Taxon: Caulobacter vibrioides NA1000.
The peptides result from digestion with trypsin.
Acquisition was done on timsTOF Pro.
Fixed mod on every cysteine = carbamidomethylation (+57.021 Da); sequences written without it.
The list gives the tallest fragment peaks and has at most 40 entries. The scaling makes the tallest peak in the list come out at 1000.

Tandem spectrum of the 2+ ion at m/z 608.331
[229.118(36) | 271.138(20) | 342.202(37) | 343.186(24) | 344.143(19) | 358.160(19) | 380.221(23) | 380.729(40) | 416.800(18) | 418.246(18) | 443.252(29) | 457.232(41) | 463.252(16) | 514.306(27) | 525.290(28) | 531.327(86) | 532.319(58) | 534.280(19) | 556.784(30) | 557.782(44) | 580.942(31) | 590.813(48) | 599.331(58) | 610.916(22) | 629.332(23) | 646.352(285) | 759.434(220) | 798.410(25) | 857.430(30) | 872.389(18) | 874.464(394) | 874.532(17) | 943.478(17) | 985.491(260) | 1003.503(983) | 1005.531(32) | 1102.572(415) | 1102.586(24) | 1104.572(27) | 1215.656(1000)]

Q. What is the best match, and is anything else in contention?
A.
* LVEDLDLKDR, probability 0.99

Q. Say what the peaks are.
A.
int. VE 229.118
b3 342.202
int. VED 344.143
int. EDL 358.160
y6^2 380.221
y3 418.246
b4 457.232
y4 531.327
prec-18^2 599.331
y5-17 629.332
y5 646.352
y6 759.434
y7-17 857.430
y7 874.464
y8-18 985.491
y8 1003.503
y9 1102.572
prec 1215.656

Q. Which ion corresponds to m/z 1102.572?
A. The ion observed at m/z 1102.572 is y9. It represents the last 9 residues (VEDLDLKDR), charge 1+.

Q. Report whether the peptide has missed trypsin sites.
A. Missed sites: 1, after K8.